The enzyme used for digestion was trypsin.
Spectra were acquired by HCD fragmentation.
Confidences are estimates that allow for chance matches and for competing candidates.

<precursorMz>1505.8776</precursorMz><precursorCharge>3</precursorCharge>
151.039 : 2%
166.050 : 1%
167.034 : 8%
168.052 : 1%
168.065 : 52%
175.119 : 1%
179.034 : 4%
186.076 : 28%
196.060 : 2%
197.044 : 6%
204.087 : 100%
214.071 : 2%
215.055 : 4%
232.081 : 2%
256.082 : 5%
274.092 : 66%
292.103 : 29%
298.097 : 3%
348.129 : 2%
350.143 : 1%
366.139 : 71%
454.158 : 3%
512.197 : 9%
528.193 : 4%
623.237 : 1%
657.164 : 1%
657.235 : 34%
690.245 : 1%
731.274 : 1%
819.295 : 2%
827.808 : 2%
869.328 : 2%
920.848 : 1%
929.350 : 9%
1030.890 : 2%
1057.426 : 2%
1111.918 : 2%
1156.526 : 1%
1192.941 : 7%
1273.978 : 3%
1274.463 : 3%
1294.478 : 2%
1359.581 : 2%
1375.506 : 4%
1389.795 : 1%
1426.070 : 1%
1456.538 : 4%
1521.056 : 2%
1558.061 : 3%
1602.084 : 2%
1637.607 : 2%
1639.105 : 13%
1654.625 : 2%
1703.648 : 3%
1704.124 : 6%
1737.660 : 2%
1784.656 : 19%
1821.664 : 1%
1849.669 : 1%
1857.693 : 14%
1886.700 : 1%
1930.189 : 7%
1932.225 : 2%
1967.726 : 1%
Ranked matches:
* C(cam)HEGNGTFEC(cam)GAC(cam)R carrying about 2861 Da of N-glycan of unsettled composition - 0.90
Measured neutral mass: 4514.611 Da
Matched peaks: [(168.065, "HexNAc-2H2O"), (175.119, "y1+"), (186.076, "HexNAc-H2O"), (204.087, "HexNAc"), (214.071, "b3++"), (274.092, "NeuAc-H2O"), (292.103, "NeuAc"), (298.097, "b2+"), (366.139, "HexHexNAc"), (528.193, "Hex2HexNAc"), (623.237, "y5+"), (657.235, "HexHexNAcNeuAc"), (827.808, "Y0++"), (929.350, "Y1++"), (1030.890, "Y2++"), (1057.426, "y9+"), (1111.918, "Y3++"), (1192.941, "Y4++"), (1273.978, "Y5++"), (1654.625, "Y0+"), (1857.693, "Y1+")]